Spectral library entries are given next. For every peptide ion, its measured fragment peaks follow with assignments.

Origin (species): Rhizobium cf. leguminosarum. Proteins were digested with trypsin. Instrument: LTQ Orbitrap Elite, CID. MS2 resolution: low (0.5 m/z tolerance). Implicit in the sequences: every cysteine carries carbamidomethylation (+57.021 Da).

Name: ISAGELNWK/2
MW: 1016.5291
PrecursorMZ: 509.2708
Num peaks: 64
172.93 11 a2
182.90 6
200.92 20 b2
228.99 2
253.92 11
272.00 2 b3
329.08 2 b4
333.03 5 y2
385.59 3
409.08 13 y7^2
409.52 4
430.10 4
440.09 4 b5-H2O
447.03 10 y3
448.37 2
452.58 7
453.15 5
458.10 5 b5
486.52 2
487.24 2
491.18 7
491.76 5
492.19 4
500.12 37 precursor-H2O^2
500.54 21
501.11 4
534.71 2
535.19 11
535.69 5
543.18 2
560.20 15 y4
561.06 4 y4 M+1
571.26 5 b6
589.13 4
591.26 2
591.76 4
592.26 2
624.82 9
625.19 8
625.71 3
626.55 2
631.12 3
647.67 3
648.26 10
648.64 7
649.20 3
668.09 2
677.13 3
677.57 2
685.39 4 b7
689.28 8 y5
690.24 3 y5 M+1
696.75 2
704.44 2
705.83 2
746.34 34 y6
747.34 16 y6 M+1
817.35 100 y7
818.35 36 y7 M+1
871.24 2
886.46 3 y8-H2O
904.39 40 y8
905.36 17 y8 M+1
914.38 3
Confidence in the match: confident, 99%

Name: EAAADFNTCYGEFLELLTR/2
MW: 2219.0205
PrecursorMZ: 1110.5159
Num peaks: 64
389.16 13 y3
440.02 11
502.25 27 y4
503.20 12 y4 M+1
631.28 26 y5
719.10 11 b7
744.35 36 y6
802.35 14 b8-H2O
856.38 21
857.27 14
873.58 13
891.46 29 y7
892.53 24
930.42 14 y15-H2O^2
960.50 18
960.79 11
963.28 11 b9-NH3
988.42 12
996.95 54
1002.54 13 y8-H2O
1010.97 14 y17^2
1016.44 12
1020.43 22 y8
1030.70 12
1044.95 23
1056.47 12
1077.54 100 y9
1078.49 27 y9 M+1
1079.51 15
1092.53 20
1092.89 34
1093.45 19
1093.85 13
1143.55 15
1144.29 11
1159.88 21
1240.63 50 y10
1241.64 37 y10 M+1
1245.20 15
1252.50 13
1253.03 31
1253.53 30
1254.04 18
1330.53 12
1346.44 14
1347.12 13
1389.66 32
1390.04 31
1400.64 57 y11
1401.63 56 y11 M+1
1402.57 20
1476.54 17 b13
1501.72 53 y12
1502.72 31 y12 M+1
1503.74 16
1598.81 12
1615.75 46 y13
1616.82 24 y13 M+1
1617.75 23
1719.59 11
1745.76 13 y14-NH3
1763.75 20
1831.67 13 b16
1878.88 24
Confidence in the match: confident, 99%

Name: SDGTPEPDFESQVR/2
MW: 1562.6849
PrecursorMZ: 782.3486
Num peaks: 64
226.77 2
296.93 4
314.90 2
324.98 3
342.91 8 b4-H2O
360.92 15 b4
489.08 22 y4
489.49 8 y8^2
533.06 2
550.88 2
551.16 2
554.18 2
568.94 20 b6-H2O
569.96 5 b6-H2O M+1
587.09 10 b6
593.12 4
602.10 100 y10^2
602.53 60
603.47 2
618.12 6 y5
619.23 2 y5 M+1
638.12 3
652.65 7 y11^2
653.05 5
672.17 7
672.52 5
674.63 3
681.13 10 y12^2
681.57 4
695.47 2
725.09 2
729.10 3
746.29 3
755.26 3
755.55 3
756.42 2
756.65 3
760.06 2
761.25 3
764.22 27
764.64 23
765.25 16 y6
766.11 2 y6 M+1
769.96 3
772.76 3
773.20 16 precursor-H2O^2
773.86 3
970.11 4
970.37 4
977.34 67 y8
978.34 37 y8 M+1
979.04 3
979.64 2
1044.71 2
1052.78 3
1057.27 4 b10-H2O
1075.22 4 b10
1106.22 4
1106.47 3 y9
1107.44 3
1203.39 83 y10
1204.39 42 y10 M+1
1248.38 3
1389.57 2 b13
Confidence in the match: confident, 99%

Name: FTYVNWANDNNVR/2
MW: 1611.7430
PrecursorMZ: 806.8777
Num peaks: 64
387.95 8
393.96 26 b3-H2O
412.07 17 b3
483.18 13 a4
484.13 5
485.01 6
502.10 35 y4
511.23 16 b4
552.11 6
563.10 6
607.22 6 b5-H2O
608.11 16 b5-NH3
617.11 27 y5
625.19 16 b5
674.25 14
674.69 12
682.75 31 y11^2
683.19 20
691.33 10
714.19 6 y6-NH3
731.26 62 y6
732.26 16 y6 M+1
754.25 7
766.26 14
772.41 7
775.29 6
776.25 18
777.19 7
780.62 8
781.31 9
783.19 6 a6
784.25 14 y7-H2O
785.27 28 y7-NH3
786.28 5 y7-NH3 M+1
788.82 15
789.30 37
789.77 60
790.27 16
793.36 5 b6-H2O
794.29 17 b6-NH3
794.74 6
795.24 7
797.88 9 precursor-H2O^2
798.36 21
798.75 8
802.28 8 y7
821.36 5
864.24 7 b7-H2O
865.27 12 b7-NH3
876.43 7
882.39 10 b7
988.40 58 y8
989.37 23 y8 M+1
1085.45 13 y9-NH3
1102.41 100 y9
1103.41 45 y9 M+1
1111.47 9 b9
1112.38 6 b9 M+1
1185.60 7
1201.46 18 y10
1202.46 11 y10 M+1
1421.54 9 b12-NH3
1422.50 6 b12-NH3 M+1
1438.50 7 b12
Confidence in the match: confident, 99%

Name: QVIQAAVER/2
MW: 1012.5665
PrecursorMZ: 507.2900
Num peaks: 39
174.93 1
182.90 1
199.92 2
227.91 2 b2
241.97 2
296.01 1
303.98 7 y2
304.95 1
324.08 2 b3-NH3
327.95 2
328.68 1
337.01 3 y6^2
341.07 2 b3
393.65 6 y7^2
403.17 6 y3
404.06 1 y3 M+1
452.12 5 b4-NH3
474.18 8 y4
475.08 1 y4 M+1
489.16 2
489.60 1
490.12 1
497.77 3
498.24 100 precursor-H2O^2
498.62 51
499.27 3
523.17 4 b5-NH3
524.12 2
545.19 9 y5
546.27 2 y5 M+1
594.20 6 b6-NH3
595.27 1 b6-NH3 M+1
656.19 1
673.28 5 y6
674.29 2 y6 M+1
693.37 4 b7-NH3
694.33 1 b7-NH3 M+1
786.37 10 y7
787.38 4 y7 M+1
Confidence in the match: confident, 99%